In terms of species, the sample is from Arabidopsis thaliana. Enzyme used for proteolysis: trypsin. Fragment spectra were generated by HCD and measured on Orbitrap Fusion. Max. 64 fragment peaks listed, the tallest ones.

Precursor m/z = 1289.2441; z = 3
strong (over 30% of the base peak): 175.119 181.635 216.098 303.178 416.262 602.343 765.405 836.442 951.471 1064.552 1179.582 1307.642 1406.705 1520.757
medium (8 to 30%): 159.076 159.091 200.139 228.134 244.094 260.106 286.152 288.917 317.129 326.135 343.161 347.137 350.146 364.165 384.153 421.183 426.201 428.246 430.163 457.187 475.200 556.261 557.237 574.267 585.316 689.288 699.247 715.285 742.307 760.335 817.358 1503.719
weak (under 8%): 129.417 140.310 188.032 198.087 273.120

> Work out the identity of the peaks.
y1 175.119; y2 303.178; y3 416.262; y4 602.343; y5 765.405; y6 836.442; y7 951.471; y8 1064.552; y9 1179.582; y10 1307.642; y11 1406.705; y12 1520.757; b2 159.076; b3 216.098; b4 347.137; b5 475.200; b6 574.267; b7 689.288; b8 760.335; b9 817.358; y2-NH3 286.152; y4-NH3 585.316; y12-NH3 1503.719; b3-H2O 198.087; b5-H2O 457.187; b6-H2O 556.261; b6-NH3 557.237; int QV-CO 200.139; int QV 228.134; int NE 244.094; int MQ 260.106; int GTN 273.120; int GMQ 317.129; int QVD 343.161; imm(W) 159.091

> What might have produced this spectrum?
TGGMQVDAGINDEDAGDANEGTNLNVQDIDAYWLQR
Confidence: 0.99

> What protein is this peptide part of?
DExH-box ATP-dependent RNA helicase DExH12 (BRR2A, Q9SYP1), residues 246 to 281; number of other genes with the same peptide: 3.

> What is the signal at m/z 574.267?
The peak at m/z 574.267 is assigned to b6, which represents the first 6 residues (TGGMQV), charge 1+.

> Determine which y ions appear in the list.
y1, y2, y3, y4, y5, y6, y7, y8, y9, y10, y11 and y12.

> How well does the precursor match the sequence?
m/z calculated: 1289.2450. Resulting error: -0.7 ppm.